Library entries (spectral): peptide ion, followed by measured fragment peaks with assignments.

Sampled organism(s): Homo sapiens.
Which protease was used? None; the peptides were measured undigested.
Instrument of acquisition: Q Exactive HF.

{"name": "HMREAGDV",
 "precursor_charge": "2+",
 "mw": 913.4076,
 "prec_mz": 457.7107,
 "data": {"70.066": 24, "72.082": [22, "imm(V)"], "84.081": 14, "86.097": 11, "110.072": [67, "imm(H)"], "118.087": [14, "y1"], "129.102": 33, "157.097": 27, "159.113": 17, "185.092": 21, "193.109": 10, "216.134": 9, "219.134": 21, "230.114": 12, "269.107": [8, "b2"], "297.192": 17, "515.320": 31, "609.371": 12, "646.316": [13, "y6"], "660.278": 12, "670.169": 10, "682.310": [12, "b6"], "688.180": 14, "696.406": 24, "725.356": 8, "730.446": 15, "738.194": 12, "756.206": 33, "774.216": 15, "777.357": [27, "y7"], "783.435": 20, "797.337": [100, "b7"], "801.451": 16, "815.346": 81, "824.233": 23, "827.498": 41, "842.244": 20, "896.520": 21, "914.415": [99, "precursor"], "914.530": 68}}
Probability: 0.98

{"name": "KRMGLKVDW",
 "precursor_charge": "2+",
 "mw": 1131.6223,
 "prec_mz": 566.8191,
 "data": {"84.045": 6, "84.081": [9, "imm(K-NH3)"], "86.097": [10, "imm(L/I)"], "101.072": 4, "110.072": 6, "120.081": 4, "129.102": 17, "159.092": [7, "imm(W)"], "188.071": 6, "205.097": [9, "y1"], "209.768": 3, "269.082": 6, "271.144": 3, "285.203": [3, "b2"], "287.093": 6, "302.113": [2, "y2-H2O"], "320.124": [18, "y2"], "373.072": 4, "391.083": 3, "507.191": 5, "524.218": 9, "528.249": 4, "543.817": 3, "549.201": 3, "557.814": [6, "precursor-H2O²⁺"], "586.350": [4, "b5"], "603.377": 4, "634.354": 5, "634.688": 3, "658.376": 3, "667.372": 3, "714.446": [28, "b6"], "785.519": [13, "a7"], "795.507": [22, "b7-H2O"], "813.512": [32, "b7"], "911.515": [5, "b8-NH3"], "928.539": [68, "b8"], "946.545": 30, "1099.384": 6, "1132.620": 100}}
Probability: 0.99

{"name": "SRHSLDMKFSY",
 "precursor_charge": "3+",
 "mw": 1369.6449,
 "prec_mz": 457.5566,
 "data": {"110.072": [23, "imm(H)"], "120.081": [54, "imm(F)"], "129.103": 100, "132.102": 12, "133.086": 6, "135.081": 7, "143.118": 7, "147.113": 6, "165.055": 19, "171.113": 5, "173.129": 52, "182.082": [32, "y1"], "188.072": 6, "191.104": [17, "b3²⁺"], "201.124": 16, "234.619": [18, "b4²⁺"], "243.134": 5, "251.086": 9, "269.113": [9, "y2"], "271.144": 64, "277.164": 9, "323.957": 10, "349.178": 5, "376.193": 6, "381.200": [22, "b3"], "440.237": [10, "a4"], "444.284": 6, "468.232": [23, "b4"], "469.263": 7, "483.268": 9, "487.273": 7, "522.240": [8, "int(DMKF)"], "541.028": 6, "602.354": 7, "696.342": [42, "b6"], "715.435": 7, "790.350": [9, "y6"], "914.378": 18, "915.501": 41, "937.528": 9}}
Probability: 0.99